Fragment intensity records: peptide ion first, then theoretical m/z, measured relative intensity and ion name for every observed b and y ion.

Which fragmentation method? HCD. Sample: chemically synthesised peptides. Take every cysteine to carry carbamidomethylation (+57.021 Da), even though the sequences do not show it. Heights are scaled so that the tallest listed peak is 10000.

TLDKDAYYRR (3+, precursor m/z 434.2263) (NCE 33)
175.119   5000 = y1
215.139   600 = b2
364.696   5298 = y5 2+
422.209   1400 = y6 2+
486.257   6001 = y7 2+
494.283   300 = y3
543.770   10000 = y8 2+
600.312   1801 = y9 2+
657.347   200 = y4
728.384   300 = y5
843.411   300 = y6

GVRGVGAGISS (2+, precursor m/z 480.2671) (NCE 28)
106.050   1100 = y1
193.082   10000 = y2
299.177   300 = b7 2+
306.166   200 = y3
313.198   200 = b3
327.688   800 = b8 2+
384.230   1000 = b9 2+
427.746   3601 = b10 2+
469.288   700 = b5
526.310   300 = b6
597.347   1400 = b7
654.368   7300 = b8
767.452   9902 = b9
803.437   100 = y9
854.484   500 = b10

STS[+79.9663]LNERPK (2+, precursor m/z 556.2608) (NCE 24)
147.113   300 = y1
189.087   4500 = b2
244.166   6899 = y2
322.180   400 = y5 2+
356.085   2000 = b3
378.722   1300 = y6 2+
400.267   5698 = y3
462.221   10000 = y7 2+
512.745   1700 = y8 2+
529.309   3401 = y4
583.212   900 = b5
643.352   10000 = y5
712.255   1300 = b6
756.436   8799 = y6
868.356   5098 = b7
923.435   3401 = y7

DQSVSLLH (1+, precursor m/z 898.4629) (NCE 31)
156.077   10000 = y1
244.093   4700 = b2
269.161   8501 = y2
331.125   3301 = b3
382.245   2200 = y3
430.193   1300 = b4
469.277   5000 = y4
517.225   2300 = b5
568.345   800 = y5
630.309   1899 = b6
655.377   1300 = y6
743.393   1200 = b7
783.436   800 = y7

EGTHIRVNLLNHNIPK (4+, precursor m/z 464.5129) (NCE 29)
147.113   5415 = y1
187.071   417 = b2
244.166   10000 = y2
304.679   2084 = y5 2+
357.250   2084 = y3
361.701   417 = y6 2+
418.243   1666 = y7 2+
439.930   1666 = y11 3+
454.241   1250 = b8 2+
462.253   833 = b12 3+
471.293   3333 = y4
477.625   2917 = y12 3+
500.267   2500 = b13 3+
510.783   1250 = b9 2+
523.311   2917 = y13 3+
556.993   833 = y14 3+
567.325   1666 = b10 2+
570.313   833 = b15 3+
576.001   1666 = y15 3+
608.352   1250 = y5
624.346   1666 = b11 2+
692.876   833 = b12 2+
722.394   833 = y6
749.897   417 = b13 2+

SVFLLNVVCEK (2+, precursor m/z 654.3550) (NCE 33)
147.113   500 = y1
187.108   5200 = b2
276.155   700 = y2
334.176   7002 = b3
431.229   200 = y7 2+
436.186   5698 = y3
447.260   1600 = b4
535.254   5000 = y4
560.344   200 = b5
561.305   200 = y9 2+
634.323   2100 = y5
748.366   7900 = y6
861.450   10000 = y7
974.534   3999 = y8
1121.602   4299 = y9

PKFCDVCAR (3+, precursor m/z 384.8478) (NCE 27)
175.119   900 = y1
203.597   400 = y3 2+
226.155   600 = b2
246.156   1801 = y2
253.131   500 = y4 2+
310.645   300 = y5 2+
324.644   1600 = b5 2+
373.223   300 = b3
374.178   200 = b6 2+
406.187   10000 = y3
464.194   200 = y7 2+
505.255   2000 = y4
528.242   1000 = y8 2+
533.254   400 = b4
620.282   800 = y5
648.281   1400 = b5
747.349   200 = b6
780.313   300 = y6
927.381   200 = y7

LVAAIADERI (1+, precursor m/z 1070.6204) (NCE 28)
284.197   300 = b3
288.203   1801 = y2
355.234   1400 = b4
417.246   10000 = y3
468.318   600 = b5
532.273   400 = y4
539.355   300 = b6
603.310   300 = y5
654.382   200 = b7
716.394   200 = y6
783.425   200 = b8
787.431   200 = y7
858.468   100 = y8
939.526   1100 = b9
957.536   8198 = y9

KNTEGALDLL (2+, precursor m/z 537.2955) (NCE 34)
132.102   5000 = y1
243.145   500 = b2
245.186   2600 = y2
301.151   200 = b6 2+
344.193   400 = b3
357.693   300 = b7 2+
360.213   100 = y3
415.206   300 = b8 2+
473.235   700 = b4
530.257   500 = b5
601.294   3501 = b6
714.378   1700 = b7
829.405   10000 = b8
942.489   1300 = b9

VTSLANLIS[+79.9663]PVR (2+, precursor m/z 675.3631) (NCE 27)
175.119   1400 = y1
201.123   5000 = b2
274.187   200 = y2
288.155   1200 = b3
371.240   4399 = y3
401.239   1000 = b4
472.277   1600 = b5
475.247   700 = y8 2+
531.789   500 = y9 2+
538.238   6099 = y4
575.305   1300 = y10 2+
586.320   800 = b6
625.829   2200 = y11 2+
651.323   5698 = y5
699.404   1600 = b7
764.407   3201 = y6
812.488   400 = b8
878.450   8799 = y7
949.487   10000 = y8
1062.571   2400 = y9
1149.603   7002 = y10
1250.650   1000 = y11

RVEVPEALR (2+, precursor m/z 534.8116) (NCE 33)
175.119   10000 = y1
256.177   400 = b2
288.203   300 = y2
291.174   400 = b5 2+
293.171   100 = y5 2+
355.695   400 = b6 2+
359.240   5400 = y3
385.219   2900 = b3
391.214   700 = b7 2+
447.756   100 = b8 2+
484.288   2700 = b4
581.341   100 = b5
585.336   2900 = y5
684.404   2900 = y6
710.383   6001 = b6
781.420   4600 = b7
813.446   1899 = y7
894.504   3601 = b8
912.515   3401 = y8

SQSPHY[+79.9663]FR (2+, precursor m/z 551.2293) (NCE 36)
175.119   1300 = y1
216.098   6602 = b2
303.130   1400 = b3
322.187   1500 = y2
351.642   7998 = y4 2+
400.168   6699 = y5 2+
443.684   1100 = y6 2+
537.242   200 = b5
565.217   5000 = y3
702.276   5000 = y4
799.329   10000 = y5
886.361   5400 = y6